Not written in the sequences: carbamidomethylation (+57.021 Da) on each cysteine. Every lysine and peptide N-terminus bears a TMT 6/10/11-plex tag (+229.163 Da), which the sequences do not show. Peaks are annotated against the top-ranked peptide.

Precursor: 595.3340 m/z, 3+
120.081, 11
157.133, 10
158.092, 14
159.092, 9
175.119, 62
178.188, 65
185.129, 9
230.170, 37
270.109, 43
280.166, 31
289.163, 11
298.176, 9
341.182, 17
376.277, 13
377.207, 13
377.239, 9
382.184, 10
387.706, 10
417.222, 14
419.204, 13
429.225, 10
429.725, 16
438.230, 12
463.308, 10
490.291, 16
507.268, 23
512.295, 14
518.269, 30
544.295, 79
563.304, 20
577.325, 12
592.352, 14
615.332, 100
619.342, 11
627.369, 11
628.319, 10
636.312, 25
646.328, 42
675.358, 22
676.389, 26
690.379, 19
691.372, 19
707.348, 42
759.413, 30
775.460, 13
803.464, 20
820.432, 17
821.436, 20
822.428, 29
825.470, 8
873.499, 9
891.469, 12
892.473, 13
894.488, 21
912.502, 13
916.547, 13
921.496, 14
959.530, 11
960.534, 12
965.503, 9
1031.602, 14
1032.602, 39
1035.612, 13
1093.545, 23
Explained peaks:
158.092,y1-NH3
175.119,y1
230.170,intact tag
280.166,internal-PLS-H2O
289.163,y3
298.176,internal-PLS
417.222,y4
518.269,y5
544.295,b3
615.332,b4
628.319,y6-H2O
646.328,y6
759.413,y7
825.470,b6
894.488,b7-H2O
912.502,b7
959.530,y9
960.534,y9 isotope
Proposed peptide: AQDAPLSLLQTQGGR, probability 99%
Modifications: only the fixed ones; Elemental formula: C73[13C]4H131N22[15N]O25; Backbone bonds with an ion: 10 of 14; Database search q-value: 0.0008
Probably co-isolated: FQNALLVR/2 at m/z 595.37, with b3 619.342, b4 690.379, b5 803.464, b6 916.547

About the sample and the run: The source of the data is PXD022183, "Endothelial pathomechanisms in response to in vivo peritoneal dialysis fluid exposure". Biological source: Homo sapiens. Proteolytic enzyme: trypsin. The instrument in this experiment was Q Exactive; ions were fragmented by HCD.